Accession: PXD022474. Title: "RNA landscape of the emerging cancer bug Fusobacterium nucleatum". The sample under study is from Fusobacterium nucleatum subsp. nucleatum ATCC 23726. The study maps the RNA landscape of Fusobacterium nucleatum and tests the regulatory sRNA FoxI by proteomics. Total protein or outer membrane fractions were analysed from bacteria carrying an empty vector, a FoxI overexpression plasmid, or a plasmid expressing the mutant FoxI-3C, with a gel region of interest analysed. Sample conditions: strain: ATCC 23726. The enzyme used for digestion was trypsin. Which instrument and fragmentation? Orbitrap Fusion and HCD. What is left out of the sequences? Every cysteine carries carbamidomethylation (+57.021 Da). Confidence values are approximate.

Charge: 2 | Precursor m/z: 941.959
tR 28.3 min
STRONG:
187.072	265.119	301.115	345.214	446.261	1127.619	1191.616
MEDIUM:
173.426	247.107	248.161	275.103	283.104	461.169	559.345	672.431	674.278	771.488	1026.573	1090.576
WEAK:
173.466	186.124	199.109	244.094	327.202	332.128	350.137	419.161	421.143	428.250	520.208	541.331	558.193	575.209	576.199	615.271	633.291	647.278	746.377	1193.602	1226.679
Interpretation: EYGENVTM(+15.99)GDVLLTPTK (prob. 99%)
Formula: C81H131N19O30S | Bonds covered: 9 of 16 | Order not shown by the fragments: E1-G3, E4-V6, M8-D10, T16-K17
Annotation:
248.16,y2
345.21,y3
446.26,y4
559.35,y5
672.43,y6
771.49,y7
1090.58,y10
1191.62,y11
350.14,b3
327.20,y3-H2O
428.25,y4-H2O
541.33,y5-H2O
275.10,b2-H2O
332.13,b3-H2O
461.17,b4-H2O
575.21,b5-H2O
576.20,b5-NH3
674.28,b6-H2O
265.12,a2
187.07,int. GE
199.11,int. TP
244.09,int. EN
283.10,int. GEN-H2O
301.12,int. GEN
419.16,int. M(+15.99)GDV